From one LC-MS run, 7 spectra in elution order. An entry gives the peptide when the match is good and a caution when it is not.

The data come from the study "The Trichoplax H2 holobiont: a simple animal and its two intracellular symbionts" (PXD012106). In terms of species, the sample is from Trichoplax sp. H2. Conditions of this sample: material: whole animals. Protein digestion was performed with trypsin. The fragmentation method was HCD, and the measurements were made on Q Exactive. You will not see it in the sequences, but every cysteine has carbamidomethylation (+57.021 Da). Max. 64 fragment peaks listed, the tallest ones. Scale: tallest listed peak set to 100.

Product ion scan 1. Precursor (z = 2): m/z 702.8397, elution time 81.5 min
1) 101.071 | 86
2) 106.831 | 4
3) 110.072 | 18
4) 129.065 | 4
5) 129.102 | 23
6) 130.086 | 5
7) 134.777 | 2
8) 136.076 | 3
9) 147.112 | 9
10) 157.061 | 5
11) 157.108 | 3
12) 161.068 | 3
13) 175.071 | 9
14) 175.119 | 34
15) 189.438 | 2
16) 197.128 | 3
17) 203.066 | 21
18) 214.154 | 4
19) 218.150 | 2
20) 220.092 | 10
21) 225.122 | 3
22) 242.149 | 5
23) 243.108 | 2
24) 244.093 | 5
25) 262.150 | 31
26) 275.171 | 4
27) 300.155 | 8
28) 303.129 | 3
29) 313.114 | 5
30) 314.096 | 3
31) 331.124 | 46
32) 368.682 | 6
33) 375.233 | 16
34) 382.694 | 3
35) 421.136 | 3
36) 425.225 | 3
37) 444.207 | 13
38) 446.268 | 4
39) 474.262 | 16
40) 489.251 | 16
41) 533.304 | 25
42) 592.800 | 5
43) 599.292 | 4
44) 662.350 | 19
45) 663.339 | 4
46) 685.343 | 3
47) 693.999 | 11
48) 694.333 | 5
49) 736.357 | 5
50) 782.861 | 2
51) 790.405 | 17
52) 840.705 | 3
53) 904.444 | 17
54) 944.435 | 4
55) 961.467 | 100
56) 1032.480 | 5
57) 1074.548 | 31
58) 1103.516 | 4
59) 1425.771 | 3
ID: SDQLGNQESALSR
Match probability: 99%
Precursor error: +0.5 ppm
Assigned peaks:
  175.119 y1
  262.150 y2
  375.233 y3
  446.268 y4
  533.304 y5
  662.350 y6
  790.405 y7
  904.444 y8
  961.467 y9
  1074.548 y10
  203.066 b2
  331.124 b3
  444.207 b4
  157.108 y1-H2O
  944.435 y9-NH3
  592.800 y11-H2O 2+
  313.114 b3-H2O
  314.096 b3-NH3
  175.071 a2
  303.129 a3
  694.333 precursor-NH3 2+
  214.154 int(QL-CO)
  242.149 int(QL)
  243.108 int(NQ)
  244.093 int(DQ)
  101.071 imm. Q

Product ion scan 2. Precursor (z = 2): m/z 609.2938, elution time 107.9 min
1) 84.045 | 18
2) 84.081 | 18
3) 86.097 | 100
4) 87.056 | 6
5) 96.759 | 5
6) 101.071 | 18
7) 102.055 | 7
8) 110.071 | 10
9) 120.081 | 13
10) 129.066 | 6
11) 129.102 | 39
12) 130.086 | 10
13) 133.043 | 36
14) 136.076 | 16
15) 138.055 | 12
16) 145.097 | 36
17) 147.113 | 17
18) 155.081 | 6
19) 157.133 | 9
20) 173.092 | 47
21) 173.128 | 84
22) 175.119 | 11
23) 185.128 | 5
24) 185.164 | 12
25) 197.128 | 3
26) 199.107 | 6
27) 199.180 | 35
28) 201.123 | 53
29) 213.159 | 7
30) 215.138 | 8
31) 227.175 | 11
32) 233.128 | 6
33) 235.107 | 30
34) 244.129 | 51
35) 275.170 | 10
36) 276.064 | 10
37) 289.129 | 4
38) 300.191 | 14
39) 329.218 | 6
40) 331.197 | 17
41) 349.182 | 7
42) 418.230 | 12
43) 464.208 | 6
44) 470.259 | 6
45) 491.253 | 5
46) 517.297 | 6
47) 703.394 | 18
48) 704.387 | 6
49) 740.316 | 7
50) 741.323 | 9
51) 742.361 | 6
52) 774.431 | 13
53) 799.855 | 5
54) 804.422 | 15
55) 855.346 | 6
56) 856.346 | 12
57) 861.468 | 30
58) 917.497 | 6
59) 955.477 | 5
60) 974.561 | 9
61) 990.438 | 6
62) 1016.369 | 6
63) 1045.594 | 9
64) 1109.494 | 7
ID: DFGGVTNGPPEK
Match probability: 90%
Precursor error: +0.5 ppm
Assigned peaks:
  147.113 y1
  470.259 y4
  742.361 y7
  955.477 y10
  129.102 y1-H2O
  130.086 y1-NH3
  235.107 a2
  84.045 imm. E-H2O
  84.081 imm. K-NH3
  87.056 imm. N
  102.055 imm. E
  120.081 imm. F
Another precursor seems to contribute: SLCDFEDSSR (2+, m/z 608.25): y1 175.119, b2 201.123, y3 349.182, y4 464.208, y6 740.316, y7 855.346

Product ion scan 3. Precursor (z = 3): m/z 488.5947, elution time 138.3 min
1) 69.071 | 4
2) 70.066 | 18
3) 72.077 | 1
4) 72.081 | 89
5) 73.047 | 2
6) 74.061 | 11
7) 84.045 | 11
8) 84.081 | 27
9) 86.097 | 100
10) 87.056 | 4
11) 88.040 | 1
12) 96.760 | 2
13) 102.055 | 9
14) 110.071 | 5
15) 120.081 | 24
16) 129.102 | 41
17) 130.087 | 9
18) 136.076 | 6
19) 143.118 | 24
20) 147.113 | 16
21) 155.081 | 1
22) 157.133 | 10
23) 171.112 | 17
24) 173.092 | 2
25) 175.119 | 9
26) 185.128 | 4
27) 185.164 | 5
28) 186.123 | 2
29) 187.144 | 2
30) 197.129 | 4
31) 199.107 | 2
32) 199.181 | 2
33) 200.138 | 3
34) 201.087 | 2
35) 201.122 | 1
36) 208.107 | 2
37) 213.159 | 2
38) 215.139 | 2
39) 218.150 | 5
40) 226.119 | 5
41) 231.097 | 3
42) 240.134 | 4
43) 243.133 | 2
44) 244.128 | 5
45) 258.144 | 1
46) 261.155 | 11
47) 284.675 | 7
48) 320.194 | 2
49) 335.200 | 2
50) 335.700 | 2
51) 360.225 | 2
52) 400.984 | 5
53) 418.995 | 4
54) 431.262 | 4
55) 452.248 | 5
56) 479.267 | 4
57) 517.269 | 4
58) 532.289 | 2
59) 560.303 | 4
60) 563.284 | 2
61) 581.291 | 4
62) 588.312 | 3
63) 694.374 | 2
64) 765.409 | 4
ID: VATEKDFLEAVNK
Match probability: 99%
Precursor error: -3.1 ppm
Assigned peaks:
  147.113 y1
  74.061 y1 2+
  261.155 y2
  360.225 y3
  431.262 y4
  560.303 y5
  532.289 y9 2+
  171.112 b2
  517.269 b9 2+
  129.102 y1-H2O
  130.087 y1-NH3
  244.128 y2-NH3
  143.118 a2
  155.081 int(AT-H2O)
  173.092 int(AT)
  201.087 int(EA)
  215.139 int(LE-CO)
  231.097 int(TE)
  240.134 int(EK-H2O)
  243.133 int(LE)
  258.144 int(EK)
  72.081 imm. V
  84.045 imm. E-H2O
  84.081 imm. K-NH3
  86.097 imm. L/I
  87.056 imm. N
  88.040 imm. D
  102.055 imm. E
  120.081 imm. F
Another precursor seems to contribute: TPGKEAIAIESFAK (3+, m/z 487.94): b2 199.107, y2 218.150, y4 452.248, y5 581.291, y6 694.374, y7 765.409

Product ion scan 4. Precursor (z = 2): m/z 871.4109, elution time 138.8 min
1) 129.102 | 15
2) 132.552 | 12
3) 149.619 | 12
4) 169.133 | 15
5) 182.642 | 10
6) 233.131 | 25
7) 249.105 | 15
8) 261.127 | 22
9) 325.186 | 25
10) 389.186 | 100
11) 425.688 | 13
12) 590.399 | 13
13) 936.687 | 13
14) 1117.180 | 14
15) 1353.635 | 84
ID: M[Oxidation]LQPCGPPPEKLETE
Match probability: 60%
Other candidates: another sequence or form (40%)
Assigned peaks:
  249.105 y2
  1353.635 y12
  261.127 b2
  389.186 b3
  325.186 b3-CH4SO
  233.131 a2

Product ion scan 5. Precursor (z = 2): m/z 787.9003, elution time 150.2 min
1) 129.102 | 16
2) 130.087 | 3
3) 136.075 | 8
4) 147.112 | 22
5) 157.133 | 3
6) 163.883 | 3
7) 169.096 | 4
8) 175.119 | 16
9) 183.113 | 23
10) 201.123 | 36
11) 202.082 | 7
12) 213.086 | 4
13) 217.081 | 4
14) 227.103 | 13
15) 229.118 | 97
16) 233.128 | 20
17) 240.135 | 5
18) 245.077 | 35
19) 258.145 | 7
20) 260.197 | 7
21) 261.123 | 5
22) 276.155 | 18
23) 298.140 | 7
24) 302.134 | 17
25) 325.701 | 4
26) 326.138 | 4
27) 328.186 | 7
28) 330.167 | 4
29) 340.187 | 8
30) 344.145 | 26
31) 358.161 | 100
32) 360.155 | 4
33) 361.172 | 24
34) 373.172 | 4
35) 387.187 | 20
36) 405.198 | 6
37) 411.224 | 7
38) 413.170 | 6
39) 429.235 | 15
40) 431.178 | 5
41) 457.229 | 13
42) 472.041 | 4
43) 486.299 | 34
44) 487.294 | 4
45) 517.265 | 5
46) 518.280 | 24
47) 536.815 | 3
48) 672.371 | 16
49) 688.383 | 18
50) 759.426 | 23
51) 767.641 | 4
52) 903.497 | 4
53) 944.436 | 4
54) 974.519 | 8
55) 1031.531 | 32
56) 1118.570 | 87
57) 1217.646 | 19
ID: IDEVSGSQAGLLEEK
Match probability: 99%
Precursor error: +1.6 ppm
Assigned peaks:
  147.112 y1
  276.155 y2
  405.198 y3
  518.280 y4
  688.383 y6
  759.426 y7
  974.519 y9
  1031.531 y10
  1118.570 y11
  1217.646 y12
  229.118 b2
  358.161 b3
  457.229 b4
  944.436 b10
  129.102 y1-H2O
  130.087 y1-NH3
  258.145 y2-H2O
  387.187 y3-H2O
  201.123 a2
  330.167 a3
  429.235 a4
  217.081 int(DE-CO)
  245.077 int(DE)
  344.145 int(DEV)
  373.172 int(EVSG)
  431.178 int(DEVS)

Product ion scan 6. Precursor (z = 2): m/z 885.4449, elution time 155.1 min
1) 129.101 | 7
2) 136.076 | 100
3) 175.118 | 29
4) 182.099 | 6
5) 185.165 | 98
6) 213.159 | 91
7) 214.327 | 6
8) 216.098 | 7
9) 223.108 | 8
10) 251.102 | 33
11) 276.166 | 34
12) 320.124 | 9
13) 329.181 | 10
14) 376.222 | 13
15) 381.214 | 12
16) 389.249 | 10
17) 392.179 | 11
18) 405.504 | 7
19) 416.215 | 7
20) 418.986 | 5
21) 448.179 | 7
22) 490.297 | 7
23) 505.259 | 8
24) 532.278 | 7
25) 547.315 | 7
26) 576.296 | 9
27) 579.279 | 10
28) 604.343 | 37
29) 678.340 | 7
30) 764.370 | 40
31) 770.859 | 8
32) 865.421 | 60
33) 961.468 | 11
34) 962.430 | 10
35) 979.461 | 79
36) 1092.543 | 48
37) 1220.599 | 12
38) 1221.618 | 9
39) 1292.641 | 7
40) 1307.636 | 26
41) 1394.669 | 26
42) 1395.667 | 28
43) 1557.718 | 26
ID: LVYSSQLNTCGGTLTR
Match probability: 99%
Precursor error: -1.4 ppm
Assigned peaks:
  175.118 y1
  276.166 y2
  389.249 y3
  490.297 y4
  547.315 y5
  604.343 y6
  764.370 y7
  865.421 y8
  979.461 y9
  1092.543 y10
  1220.599 y11
  1307.636 y12
  1394.669 y13
  1557.718 y14
  213.159 b2
  376.222 b3
  678.340 b6
  962.430 y9-NH3
  770.859 y14-NH3 2+
  532.278 b5-H2O
  185.165 a2
  216.098 int(SQ)
  223.108 int(YS-CO)
  251.102 int(YS)
  329.181 int(SQL)
  416.215 int(SSQL)
  136.076 imm. Y
  1395.667 y13 iso1

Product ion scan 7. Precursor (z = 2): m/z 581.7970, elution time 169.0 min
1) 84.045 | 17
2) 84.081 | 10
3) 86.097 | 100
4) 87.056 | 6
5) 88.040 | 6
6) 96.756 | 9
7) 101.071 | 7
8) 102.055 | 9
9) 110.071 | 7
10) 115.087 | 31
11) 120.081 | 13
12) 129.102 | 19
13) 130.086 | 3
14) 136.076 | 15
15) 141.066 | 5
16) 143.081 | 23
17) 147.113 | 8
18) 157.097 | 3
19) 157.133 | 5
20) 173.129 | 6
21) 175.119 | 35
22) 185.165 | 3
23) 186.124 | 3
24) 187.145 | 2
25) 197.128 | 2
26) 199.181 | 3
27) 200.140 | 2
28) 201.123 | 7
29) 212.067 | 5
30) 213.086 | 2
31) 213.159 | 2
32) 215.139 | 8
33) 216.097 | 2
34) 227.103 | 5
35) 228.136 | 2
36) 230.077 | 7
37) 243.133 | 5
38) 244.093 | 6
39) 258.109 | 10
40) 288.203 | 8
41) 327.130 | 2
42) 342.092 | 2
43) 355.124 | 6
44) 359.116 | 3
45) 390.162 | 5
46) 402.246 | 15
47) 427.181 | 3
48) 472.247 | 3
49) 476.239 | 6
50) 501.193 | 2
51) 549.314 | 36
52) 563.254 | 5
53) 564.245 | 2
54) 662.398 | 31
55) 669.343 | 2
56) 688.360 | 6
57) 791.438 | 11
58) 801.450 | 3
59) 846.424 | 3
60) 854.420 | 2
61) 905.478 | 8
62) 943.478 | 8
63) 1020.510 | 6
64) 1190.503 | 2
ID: AADNELFNIR
Match probability: 99%
Precursor error: +1.4 ppm
Assigned peaks:
  175.119 y1
  288.203 y2
  402.246 y3
  549.314 y4
  662.398 y5
  791.438 y6
  905.478 y7
  1020.510 y8
  143.081 b2
  258.109 b3
  501.193 b5
  355.124 b4-NH3
  115.087 a2
  200.140 int(NI-CO)
  215.139 int(EL-CO)
  216.097 int(NE-CO)
  228.136 int(NI)
  230.077 int(DN)
  243.133 int(EL)
  244.093 int(NE)
  84.045 imm. E-H2O
  86.097 imm. L/I
  87.056 imm. N
  88.040 imm. D
  102.055 imm. E
  120.081 imm. F